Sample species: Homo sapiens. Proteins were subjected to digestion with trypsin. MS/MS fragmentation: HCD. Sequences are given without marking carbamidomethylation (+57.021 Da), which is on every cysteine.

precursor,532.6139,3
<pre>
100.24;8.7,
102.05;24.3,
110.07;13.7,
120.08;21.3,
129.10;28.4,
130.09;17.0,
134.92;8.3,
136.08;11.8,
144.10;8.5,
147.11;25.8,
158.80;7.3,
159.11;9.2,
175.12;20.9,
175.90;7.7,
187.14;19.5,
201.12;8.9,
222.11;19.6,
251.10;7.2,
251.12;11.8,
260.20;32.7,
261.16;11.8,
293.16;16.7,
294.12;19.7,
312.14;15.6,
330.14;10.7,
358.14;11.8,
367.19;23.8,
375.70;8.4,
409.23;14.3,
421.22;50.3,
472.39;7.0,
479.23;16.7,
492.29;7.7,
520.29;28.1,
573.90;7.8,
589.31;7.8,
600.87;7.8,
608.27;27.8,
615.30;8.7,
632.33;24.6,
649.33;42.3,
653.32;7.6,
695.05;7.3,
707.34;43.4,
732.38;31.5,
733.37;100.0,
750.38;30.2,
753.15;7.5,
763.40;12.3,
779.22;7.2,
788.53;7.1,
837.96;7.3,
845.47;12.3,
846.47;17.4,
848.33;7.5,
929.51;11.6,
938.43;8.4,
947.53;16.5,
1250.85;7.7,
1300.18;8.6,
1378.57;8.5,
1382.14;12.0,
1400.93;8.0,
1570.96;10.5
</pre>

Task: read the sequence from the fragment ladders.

For precursor m/z 532.6139 and charge 3+: neutral mass 1594.820 Da.

From a start of water plus a proton (19.018), the y ions read from the C-terminal end:
y1 147.11: +128.09 = K
y2 260.20: +113.09 = L/I
y 632.33: +372.13 = a gap (residues unknown)
y 733.37: +101.04 = T
y 846.47: +113.10 = L/I
How far from the last y ion to MH+? 749.36 = a gap (residues unknown)

b series read N-terminus first; origin at a proton (1.007):
b 293.16: +292.15 = a gap (residues unknown)
b 421.22: +128.06 = Q
b 520.29: +99.07 = V
b 649.33: +129.04 = E
b 750.38: +101.05 = T

Partial sequence: (292.15 Da)QVETLT(372.13 Da)LK. L is written for L/I.

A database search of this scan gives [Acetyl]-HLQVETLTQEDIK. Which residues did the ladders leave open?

292.15: [Acetyl]-HL, 292.154 by calculation
372.13: QED, 372.128 by calculation
The peptide's calculated mass is 1594.820 Da.

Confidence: near certain, 99%
Annotation:
147.11 → y1
260.20 → y2
632.33 → y5
733.37 → y6
367.19 → y6++
846.47 → y7
293.16 → b2
421.22 → b3
520.29 → b4
649.33 → b5
750.38 → b6
375.70 → b6++
129.10 → y1-H2O
130.09 → y1-NH3
615.30 → y5-NH3
929.51 → y8-H2O
732.38 → b6-H2O
492.29 → a4
102.05 → E immonium
110.07 → H immonium